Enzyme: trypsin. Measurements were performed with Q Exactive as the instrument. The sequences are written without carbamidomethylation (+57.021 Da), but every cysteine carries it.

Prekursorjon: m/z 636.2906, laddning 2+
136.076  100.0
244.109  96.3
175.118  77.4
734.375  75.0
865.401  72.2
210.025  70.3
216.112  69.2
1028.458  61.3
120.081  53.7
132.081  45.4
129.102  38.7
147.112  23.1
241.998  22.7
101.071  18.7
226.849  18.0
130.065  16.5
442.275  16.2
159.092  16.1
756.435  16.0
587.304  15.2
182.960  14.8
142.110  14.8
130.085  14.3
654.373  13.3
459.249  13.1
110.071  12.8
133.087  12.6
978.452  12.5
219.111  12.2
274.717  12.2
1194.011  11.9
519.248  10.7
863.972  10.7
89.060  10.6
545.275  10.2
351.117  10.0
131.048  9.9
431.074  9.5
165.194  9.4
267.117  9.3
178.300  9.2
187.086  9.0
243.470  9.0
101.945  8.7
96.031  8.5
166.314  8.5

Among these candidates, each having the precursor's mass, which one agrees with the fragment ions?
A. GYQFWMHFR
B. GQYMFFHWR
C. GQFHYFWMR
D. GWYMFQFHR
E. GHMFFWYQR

Pick D, GWYMFQFHR. b and y ions that find a matching peak: 2 for A, 1 for B, 1 for C, 7 for D and 1 for E.

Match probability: 0.99
Fragment assignments: 101.071 [imm. Q], 110.071 [imm. H], 120.081 [imm. F], 136.076 [imm. Y], 159.092 [imm. W], 175.118 [y1], 216.112 [a2], 244.109 [b2], 459.249 [y3], 587.304 [y4], 734.375 [y5], 865.401 [y6], 1028.458 [y7]